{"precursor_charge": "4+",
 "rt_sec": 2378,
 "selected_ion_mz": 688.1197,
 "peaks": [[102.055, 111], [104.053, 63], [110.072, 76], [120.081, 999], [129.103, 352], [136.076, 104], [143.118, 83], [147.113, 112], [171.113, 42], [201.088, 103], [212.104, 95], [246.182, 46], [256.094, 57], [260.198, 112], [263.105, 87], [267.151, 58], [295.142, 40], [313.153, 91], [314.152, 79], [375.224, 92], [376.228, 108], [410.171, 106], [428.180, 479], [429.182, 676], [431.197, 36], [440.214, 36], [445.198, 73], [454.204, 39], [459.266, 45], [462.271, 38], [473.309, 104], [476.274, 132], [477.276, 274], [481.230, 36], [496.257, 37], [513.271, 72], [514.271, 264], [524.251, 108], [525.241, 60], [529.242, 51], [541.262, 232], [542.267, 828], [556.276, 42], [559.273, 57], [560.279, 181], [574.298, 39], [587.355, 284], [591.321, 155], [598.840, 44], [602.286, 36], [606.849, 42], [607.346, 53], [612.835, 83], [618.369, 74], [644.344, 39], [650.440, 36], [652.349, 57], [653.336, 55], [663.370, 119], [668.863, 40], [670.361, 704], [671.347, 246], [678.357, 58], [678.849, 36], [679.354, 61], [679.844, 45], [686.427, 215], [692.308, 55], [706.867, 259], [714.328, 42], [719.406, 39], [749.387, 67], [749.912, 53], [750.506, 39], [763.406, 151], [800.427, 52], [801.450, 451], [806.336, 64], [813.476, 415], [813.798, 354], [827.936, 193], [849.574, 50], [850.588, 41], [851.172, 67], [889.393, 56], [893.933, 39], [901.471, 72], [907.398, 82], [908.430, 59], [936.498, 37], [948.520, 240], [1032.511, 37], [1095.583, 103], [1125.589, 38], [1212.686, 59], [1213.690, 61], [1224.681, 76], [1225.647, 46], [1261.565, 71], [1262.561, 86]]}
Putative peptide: GLKYGVTKDYVMGIEFFDVNGGLVK (99%)
Modified residues: none | Chemical formula: C128H197N29O36S | Cleavages seen: 17 of 24 | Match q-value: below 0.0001 | From protein: Glycolate oxidase, subunit GlcD (glcD, Q726S9) | Location: 155-179 | Neutral mass: 2748.450 Da
Peak assignments: {"102.055": "immonium E", "104.053": "immonium M", "120.081": "immonium F", "129.103": "y1-H2O", "136.076": "immonium Y", "143.118": "a2", "147.113": "y1", "171.113": "b2", "246.182": "y2", "410.171": "int(FFD)", "431.197": "int(MGIE)", "462.271": "b4", "473.309": "y5", "587.355": "y6", "612.835": "b11^2", "618.369": "b6", "678.357": "b12^2", "686.427": "y7", "706.867": "b13^2", "719.406": "b7", "763.406": "b14^2", "801.450": "y8", "827.936": "b15^2", "901.471": "b16^2", "948.520": "y9", "1032.511": "b18^2", "1095.583": "y10", "1125.589": "b10", "1224.681": "b11"}

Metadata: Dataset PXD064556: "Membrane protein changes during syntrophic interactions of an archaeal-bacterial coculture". Species in the dataset: Nitratidesulfovibrio vulgaris str. Hildenborough and Methanococcus maripaludis S2. Experimental condition: material: whole cells; medium: CCMA medium, anaerobic, 37 °C; time: stationary phase. Cleavage enzyme: trypsin. How were the spectra acquired? On Orbitrap Exploris 480, using HCD.